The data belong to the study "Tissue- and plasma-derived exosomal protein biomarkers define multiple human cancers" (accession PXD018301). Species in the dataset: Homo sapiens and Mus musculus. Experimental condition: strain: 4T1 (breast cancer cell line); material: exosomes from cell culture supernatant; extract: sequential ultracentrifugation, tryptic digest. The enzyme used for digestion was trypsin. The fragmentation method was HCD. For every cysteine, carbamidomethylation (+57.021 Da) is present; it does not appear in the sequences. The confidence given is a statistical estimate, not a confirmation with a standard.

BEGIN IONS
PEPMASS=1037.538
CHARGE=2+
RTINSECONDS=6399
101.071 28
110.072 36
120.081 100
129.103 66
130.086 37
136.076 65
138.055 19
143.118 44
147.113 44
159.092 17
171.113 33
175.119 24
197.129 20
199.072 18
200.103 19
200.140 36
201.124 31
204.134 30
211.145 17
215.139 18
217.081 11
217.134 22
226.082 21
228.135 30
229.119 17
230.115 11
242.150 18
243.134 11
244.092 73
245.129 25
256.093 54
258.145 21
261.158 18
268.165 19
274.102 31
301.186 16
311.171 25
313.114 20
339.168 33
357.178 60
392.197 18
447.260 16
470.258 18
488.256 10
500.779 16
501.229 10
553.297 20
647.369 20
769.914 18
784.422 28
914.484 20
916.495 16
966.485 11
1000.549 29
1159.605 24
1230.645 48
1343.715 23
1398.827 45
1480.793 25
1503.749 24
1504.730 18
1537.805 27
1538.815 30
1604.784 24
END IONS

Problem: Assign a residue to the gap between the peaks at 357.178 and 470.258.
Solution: Measured gap 113.080 versus residue mass 113.084: a match to leucine or isoleucine (L/I).

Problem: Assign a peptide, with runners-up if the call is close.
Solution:
  ENLLTCLADLFHSIATQK (firm, 99%)

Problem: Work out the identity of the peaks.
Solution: 147.113 (y1+), 447.260 (y4+), 647.369 (y6+), 784.422 (y7+), 1159.605 (y10+), 1230.645 (y11+), 1343.715 (y12+), 1503.749 (y13+), 1604.784 (y14+), 244.092 (b2+), 357.178 (b3+), 470.258 (b4+), 129.103 (y1-H2O+), 130.086 (y1-NH3+), 258.145 (y2-NH3+), 914.484 (y8-NH3+), 226.082 (b2-H2O+), 339.168 (b3-H2O+), 553.297 (b5-H2O+), 101.071 (imm(Q)), 110.072 (imm(H)), 120.081 (imm(F))